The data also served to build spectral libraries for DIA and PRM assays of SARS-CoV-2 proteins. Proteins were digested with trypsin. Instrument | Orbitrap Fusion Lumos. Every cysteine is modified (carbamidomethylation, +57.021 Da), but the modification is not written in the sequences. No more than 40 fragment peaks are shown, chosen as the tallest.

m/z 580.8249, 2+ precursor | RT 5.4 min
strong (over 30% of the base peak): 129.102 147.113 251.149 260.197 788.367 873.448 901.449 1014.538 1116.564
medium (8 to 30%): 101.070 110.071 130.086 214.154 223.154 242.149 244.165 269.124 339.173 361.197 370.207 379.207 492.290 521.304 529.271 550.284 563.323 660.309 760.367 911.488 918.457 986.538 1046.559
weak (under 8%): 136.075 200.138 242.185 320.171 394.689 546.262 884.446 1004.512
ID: RYPEGGQILK
Confidence in the match: 0.99
Modified residues: none; Elemental formula: C52H85N15O15; Monoisotopic mass: 1159.6350 Da; Mass error: +0.2 ppm; Explained intensity: 56%; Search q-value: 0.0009; Observed mass: 1159.635 Da
Fragment assignments:
ion	m/z
y1	147.113
y2	260.197
b2	320.171
b4	546.262
b6	660.309
b7	788.367
b7^2	394.689
b8	901.449
b9	1014.538
y1-H2O	129.102
y1-NH3	130.086
y2-H2O	242.185
y9-H2O	986.538
a7	760.367
int QI-CO	214.154
int QI	242.149
imm(Q)	101.070
imm(Y)	136.075